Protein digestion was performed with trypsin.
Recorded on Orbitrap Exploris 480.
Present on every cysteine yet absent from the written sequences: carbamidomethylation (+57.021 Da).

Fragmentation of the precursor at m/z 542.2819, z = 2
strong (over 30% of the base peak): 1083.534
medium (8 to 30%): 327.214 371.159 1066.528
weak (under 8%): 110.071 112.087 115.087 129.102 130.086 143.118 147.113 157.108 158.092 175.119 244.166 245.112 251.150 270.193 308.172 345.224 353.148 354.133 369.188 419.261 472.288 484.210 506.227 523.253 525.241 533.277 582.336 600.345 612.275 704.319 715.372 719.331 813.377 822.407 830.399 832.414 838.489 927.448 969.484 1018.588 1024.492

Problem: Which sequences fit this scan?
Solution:
1. RPDDQPLSR, probability 99%

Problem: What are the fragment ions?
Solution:
  600.345 y5
  484.210 b4
  175.119 y1
  927.448 y8
  612.275 b5
  533.277 parent-18^2
  715.372 y6
  369.188 b3
  112.087 immonium R-17
  157.108 y1-18
  830.399 y7
  158.092 y1-17
  472.288 y4
  813.377 y7-17
  822.407 b7
  582.336 y5-18

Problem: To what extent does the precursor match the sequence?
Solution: Against the calculated m/z of 542.2807, the error is +2.2 ppm.